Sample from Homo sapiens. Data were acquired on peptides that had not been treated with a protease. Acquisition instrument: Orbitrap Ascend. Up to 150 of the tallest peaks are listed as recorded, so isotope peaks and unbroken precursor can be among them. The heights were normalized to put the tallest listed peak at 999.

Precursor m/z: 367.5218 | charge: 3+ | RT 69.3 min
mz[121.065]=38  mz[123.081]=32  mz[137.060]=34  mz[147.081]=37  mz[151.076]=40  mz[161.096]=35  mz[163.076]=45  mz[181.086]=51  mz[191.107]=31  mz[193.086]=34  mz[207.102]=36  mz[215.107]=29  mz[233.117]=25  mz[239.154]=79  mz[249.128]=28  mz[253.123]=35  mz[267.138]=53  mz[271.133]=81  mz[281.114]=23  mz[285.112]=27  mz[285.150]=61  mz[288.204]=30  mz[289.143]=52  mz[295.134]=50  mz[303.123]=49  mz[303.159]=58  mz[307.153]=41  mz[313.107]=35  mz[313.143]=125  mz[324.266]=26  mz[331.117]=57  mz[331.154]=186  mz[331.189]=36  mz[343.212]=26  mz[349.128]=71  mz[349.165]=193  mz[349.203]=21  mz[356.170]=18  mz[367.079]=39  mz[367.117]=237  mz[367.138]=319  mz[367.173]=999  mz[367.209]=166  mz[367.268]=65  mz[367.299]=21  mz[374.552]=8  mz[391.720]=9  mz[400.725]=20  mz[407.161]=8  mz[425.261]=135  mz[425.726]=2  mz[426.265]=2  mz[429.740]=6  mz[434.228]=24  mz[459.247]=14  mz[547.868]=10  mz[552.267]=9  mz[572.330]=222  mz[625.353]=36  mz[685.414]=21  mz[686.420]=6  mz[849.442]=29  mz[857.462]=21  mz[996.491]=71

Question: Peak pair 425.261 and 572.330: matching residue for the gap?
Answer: Difference 147.069, in line with phenylalanine (F) (residue mass 147.068).

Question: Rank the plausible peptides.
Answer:
#1 NEGDLFHRL - 0.99

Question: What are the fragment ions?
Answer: y2 = 288.204 | y3 = 425.261 | y4 = 572.330 | y5 = 685.414 | y5²⁺ = 343.212 | y6²⁺ = 400.725 | y7 = 857.462 | y6-H2O²⁺ = 391.720 | y3 iso1 = 426.265 | y5 iso1 = 686.420

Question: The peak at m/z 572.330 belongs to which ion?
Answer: m/z 572.330 is y4: the last 4 residues (FHRL), charge 1+.

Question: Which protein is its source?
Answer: Dedicator of cytokinesis protein 4 (DOCK4, Q8N1I0), residues 107 to 115.

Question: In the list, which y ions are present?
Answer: y2, y3, y4, y5, y6 and y7.